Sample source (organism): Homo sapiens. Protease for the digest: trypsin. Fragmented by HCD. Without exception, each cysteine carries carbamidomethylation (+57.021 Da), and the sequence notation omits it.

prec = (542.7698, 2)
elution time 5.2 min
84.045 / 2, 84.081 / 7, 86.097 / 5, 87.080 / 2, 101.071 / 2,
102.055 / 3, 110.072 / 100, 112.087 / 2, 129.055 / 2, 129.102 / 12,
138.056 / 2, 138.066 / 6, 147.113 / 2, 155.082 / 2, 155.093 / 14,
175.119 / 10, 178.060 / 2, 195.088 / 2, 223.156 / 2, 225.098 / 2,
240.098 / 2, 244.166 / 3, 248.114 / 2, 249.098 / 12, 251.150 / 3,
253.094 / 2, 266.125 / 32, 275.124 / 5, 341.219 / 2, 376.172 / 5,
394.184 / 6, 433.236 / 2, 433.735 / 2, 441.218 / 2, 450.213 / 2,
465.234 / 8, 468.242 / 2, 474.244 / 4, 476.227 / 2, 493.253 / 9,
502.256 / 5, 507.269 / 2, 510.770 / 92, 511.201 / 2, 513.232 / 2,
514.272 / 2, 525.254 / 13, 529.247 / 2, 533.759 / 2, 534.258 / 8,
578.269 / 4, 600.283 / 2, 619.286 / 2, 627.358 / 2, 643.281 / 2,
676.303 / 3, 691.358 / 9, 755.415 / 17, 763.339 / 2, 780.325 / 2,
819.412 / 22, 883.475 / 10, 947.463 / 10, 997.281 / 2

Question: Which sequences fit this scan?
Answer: HQQLQQM[Oxidation]R
Reliability: 0.99

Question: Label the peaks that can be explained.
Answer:
84.05 imm. Q-NH3
86.10 imm. L/I
101.07 imm. Q
110.07 imm. H
112.09 imm. R-NH3
175.12 y1
248.11 b2-H2O
249.10 b2-NH3
266.13 b2
376.17 b3-H2O
394.18 b3
450.21 y3
474.24 y7^2
507.27 b4
510.77 precursor-CH4SO^2
514.27 y4-CH4SO
533.76 precursor-H2O^2
534.26 precursor-NH3^2
578.27 y4
627.36 y5-CH4SO
691.36 y5
755.42 y6-CH4SO
819.41 y6
883.48 y7-CH4SO
947.46 y7

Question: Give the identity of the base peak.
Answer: m/z 110.072 is imm. H: the immonium ion of histidine.

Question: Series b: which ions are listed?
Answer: b2, b3 and b4.

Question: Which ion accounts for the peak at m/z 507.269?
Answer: Peak m/z 507.269 -> b4: the first 4 residues (HQQL), charge 1+.